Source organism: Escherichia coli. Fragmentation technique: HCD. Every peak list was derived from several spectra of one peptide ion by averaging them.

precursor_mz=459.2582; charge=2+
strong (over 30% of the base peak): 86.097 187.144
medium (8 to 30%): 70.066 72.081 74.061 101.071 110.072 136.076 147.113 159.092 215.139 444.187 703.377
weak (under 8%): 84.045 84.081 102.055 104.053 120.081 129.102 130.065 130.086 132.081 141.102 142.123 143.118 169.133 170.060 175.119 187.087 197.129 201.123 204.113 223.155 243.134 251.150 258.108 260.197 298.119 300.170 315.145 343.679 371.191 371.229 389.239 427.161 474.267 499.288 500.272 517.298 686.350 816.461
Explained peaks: 74.061 is a1, 84.045 is E-H2O immonium, 84.081 is K-NH3 immonium, 86.097 is L/I immonium, 101.071 is Q immonium, 102.055 is E immonium, 129.102 is y1-H2O, 130.086 is y1-NH3, 147.113 is y1, 159.092 is W immonium, 187.144 is a2, 197.129 is b2-H2O, 215.139 is b2, 243.134 is EL internal, 258.108 is QE internal, 260.197 is y2, 300.170 is LW internal, 315.145 is WQ internal, 343.679 is y5-NH3^2, 371.191 is QEL internal, 371.229 is y3-H2O, 389.239 is y3, 444.187 is WQE internal, 499.288 is y4-H2O, 500.272 is y4-NH3, 517.298 is y4, 686.350 is y5-NH3, 703.377 is y5, 816.461 is y6
Interpretation: TLWQELK, probability 99%
Calculated monoisotopic mass: 916.5018 Da
Intensity explained: 76%
Species: Escherichia coli
Order not fixed by the main ion series: none